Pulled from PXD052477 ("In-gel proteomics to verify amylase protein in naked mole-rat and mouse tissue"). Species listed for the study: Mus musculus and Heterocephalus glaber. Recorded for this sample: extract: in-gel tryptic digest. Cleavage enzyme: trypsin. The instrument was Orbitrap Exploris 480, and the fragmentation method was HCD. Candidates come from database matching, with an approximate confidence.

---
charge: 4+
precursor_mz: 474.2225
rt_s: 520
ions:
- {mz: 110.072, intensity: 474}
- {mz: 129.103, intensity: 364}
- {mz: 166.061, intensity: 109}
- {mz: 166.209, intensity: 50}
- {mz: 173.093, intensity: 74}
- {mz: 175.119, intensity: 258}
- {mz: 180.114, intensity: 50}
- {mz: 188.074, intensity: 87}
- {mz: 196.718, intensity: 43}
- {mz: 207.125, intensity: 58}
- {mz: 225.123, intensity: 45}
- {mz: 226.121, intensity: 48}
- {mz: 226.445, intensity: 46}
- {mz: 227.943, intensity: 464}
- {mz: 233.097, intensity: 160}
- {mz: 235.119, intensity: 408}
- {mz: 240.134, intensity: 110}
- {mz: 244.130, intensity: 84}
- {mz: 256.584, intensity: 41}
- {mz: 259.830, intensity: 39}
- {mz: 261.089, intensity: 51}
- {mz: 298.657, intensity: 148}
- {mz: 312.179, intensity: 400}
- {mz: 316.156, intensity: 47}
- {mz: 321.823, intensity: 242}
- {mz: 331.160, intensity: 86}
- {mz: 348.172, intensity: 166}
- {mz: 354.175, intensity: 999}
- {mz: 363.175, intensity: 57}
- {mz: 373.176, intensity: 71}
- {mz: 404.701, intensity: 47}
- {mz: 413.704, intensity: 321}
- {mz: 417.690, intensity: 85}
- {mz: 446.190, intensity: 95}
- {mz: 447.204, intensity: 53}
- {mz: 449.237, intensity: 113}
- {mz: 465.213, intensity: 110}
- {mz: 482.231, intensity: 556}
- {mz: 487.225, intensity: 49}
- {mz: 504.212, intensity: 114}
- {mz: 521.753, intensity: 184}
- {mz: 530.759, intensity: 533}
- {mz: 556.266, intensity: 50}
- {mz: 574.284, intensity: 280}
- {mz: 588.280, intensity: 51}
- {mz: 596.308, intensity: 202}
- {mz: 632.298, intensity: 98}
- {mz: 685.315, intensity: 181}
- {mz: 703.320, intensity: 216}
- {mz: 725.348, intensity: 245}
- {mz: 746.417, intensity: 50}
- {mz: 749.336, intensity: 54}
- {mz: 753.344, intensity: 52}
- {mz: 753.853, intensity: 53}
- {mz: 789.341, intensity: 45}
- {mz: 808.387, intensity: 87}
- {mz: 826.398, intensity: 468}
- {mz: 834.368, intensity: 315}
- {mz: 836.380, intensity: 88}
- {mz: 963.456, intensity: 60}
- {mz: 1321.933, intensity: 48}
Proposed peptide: MEKDKSDPHTEFHHR
Reliability: almost certain
Modifications: none
Calculated monoisotopic mass: 1892.8588 Da
Error: +1.1 ppm
Explained intensity: 71%
Backbone bonds with an ion: 12 of 14
Observed mass: 1892.861 Da
Order not fixed by the main ion series: M1-E2, K5-S6
Annotated peaks: immonium H at 110.07, y(1) at 175.12, internal PH-CO at 207.13, y(3)^2 at 225.12, a(2) at 233.10, internal PH at 235.12, internal KD at 244.13, b(2) at 261.09, y(4)^2 at 298.66, y(2) at 312.18, y(7)^3 at 321.82, internal DKS at 331.16, y(8)^3 at 354.18, y(5)^2 at 363.18, y(6)-H2O^2 at 404.70, y(6)^2 at 413.70, b(7)^2 at 417.69, internal DKSD at 446.19, y(3) at 449.24, internal PHTE at 465.21, y(7)^2 at 482.23, b(4) at 504.21, y(8)-H2O^2 at 521.75, y(8)^2 at 530.76, y(9)^2 at 588.28, y(4) at 596.31, y(5) at 725.35, internal PHTEFH at 749.34, y(12)^2 at 753.34, y(12)^2+i at 753.85, y(6)-H2O at 808.39, y(6) at 826.40, b(7) at 834.37, y(7) at 963.46